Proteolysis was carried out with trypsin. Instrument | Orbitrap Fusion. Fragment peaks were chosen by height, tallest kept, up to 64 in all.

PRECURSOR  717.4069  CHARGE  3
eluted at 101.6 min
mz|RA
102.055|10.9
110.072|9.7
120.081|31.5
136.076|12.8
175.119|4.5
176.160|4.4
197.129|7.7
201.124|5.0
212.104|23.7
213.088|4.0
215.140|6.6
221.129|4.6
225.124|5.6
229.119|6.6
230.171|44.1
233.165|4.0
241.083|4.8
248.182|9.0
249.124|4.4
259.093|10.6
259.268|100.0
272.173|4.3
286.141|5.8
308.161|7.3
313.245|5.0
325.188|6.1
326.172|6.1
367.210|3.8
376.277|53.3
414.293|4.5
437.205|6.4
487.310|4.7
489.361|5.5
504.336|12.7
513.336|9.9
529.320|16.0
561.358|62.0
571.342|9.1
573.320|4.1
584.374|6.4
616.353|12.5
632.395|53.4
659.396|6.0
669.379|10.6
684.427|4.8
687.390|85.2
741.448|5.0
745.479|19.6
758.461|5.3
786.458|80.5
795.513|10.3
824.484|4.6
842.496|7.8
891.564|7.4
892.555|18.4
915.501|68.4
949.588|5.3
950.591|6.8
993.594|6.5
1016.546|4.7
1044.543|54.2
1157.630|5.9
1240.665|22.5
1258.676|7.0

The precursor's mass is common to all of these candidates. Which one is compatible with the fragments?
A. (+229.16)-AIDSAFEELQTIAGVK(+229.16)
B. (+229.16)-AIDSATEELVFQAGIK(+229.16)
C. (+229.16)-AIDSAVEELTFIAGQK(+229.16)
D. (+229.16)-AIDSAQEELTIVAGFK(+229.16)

Answer: C
b and y ion matches: 5 for A, 9 for B, 16 for C and 5 for D.

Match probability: 0.99
Annotated peaks: 102.055 immonium E | 120.081 immonium F | 197.129 internal LT-H2O | 201.124 internal ID-CO | 215.140 internal LT | 221.129 internal TF-CO | 229.119 internal ID | 230.171 intact tag | 241.083 internal EE-H2O | 249.124 internal TF | 259.093 internal EE | 376.277 y1 | 414.293 b2 | 487.310 y2-NH3 | 504.336 y2 | 529.320 b3 | 561.358 y3 | 616.353 b4 | 632.395 y4 | 659.396 a5 | 669.379 b5-H2O | 687.390 b5 | 745.479 y5 | 758.461 a6 | 786.458 b6 | 892.555 y6 | 915.501 b7 | 993.594 y7 | 1016.546 a8 | 1044.543 b8 | 1157.630 b9 | 1240.665 b10-H2O | 1258.676 b10